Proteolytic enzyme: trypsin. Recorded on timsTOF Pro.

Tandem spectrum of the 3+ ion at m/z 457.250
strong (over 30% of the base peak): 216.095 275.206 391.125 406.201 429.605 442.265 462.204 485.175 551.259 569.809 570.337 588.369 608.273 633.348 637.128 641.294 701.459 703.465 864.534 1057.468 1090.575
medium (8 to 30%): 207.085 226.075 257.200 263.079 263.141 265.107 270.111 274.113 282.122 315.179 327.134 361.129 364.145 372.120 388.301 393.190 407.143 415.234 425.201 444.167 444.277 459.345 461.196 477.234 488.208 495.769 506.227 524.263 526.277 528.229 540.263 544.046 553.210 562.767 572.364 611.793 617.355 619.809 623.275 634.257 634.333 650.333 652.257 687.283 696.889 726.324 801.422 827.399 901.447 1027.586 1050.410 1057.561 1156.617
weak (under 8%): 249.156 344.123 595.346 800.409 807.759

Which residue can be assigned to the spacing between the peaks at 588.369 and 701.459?
The peaks are 113.090 apart, matching leucine or isoleucine (L/I) with residue mass 113.084.

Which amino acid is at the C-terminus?
K (lysine).

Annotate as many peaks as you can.
275.206 -> y2 +KK | 588.369 -> y5 +EAL | 701.459 -> y6 +I | 864.534 -> y7 +Y | 1027.586 -> y8 +Y | 1156.617 -> y9 +E | 506.227 -> b4 | 257.200 -> y2-H2O | 569.809 -> y9-H2O++ | 488.208 -> b4-H2O | 652.257 -> b5-NH3 | 406.201 -> int(YIE) | 442.265 -> int(EALK) | 477.234 -> int(YIEA)

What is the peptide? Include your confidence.
VNEYYIEALKK - 99%

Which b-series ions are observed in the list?
b4.

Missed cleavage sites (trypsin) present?
1, on the C-terminal side of K10.

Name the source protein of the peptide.
Superoxide dismutase (SAMN05444388_105342, A0A1M5PEC3), residues 246 to 256.

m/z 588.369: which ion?
That's y5 at m/z 588.369, in other words the last 5 residues (EALKK), charge 1+.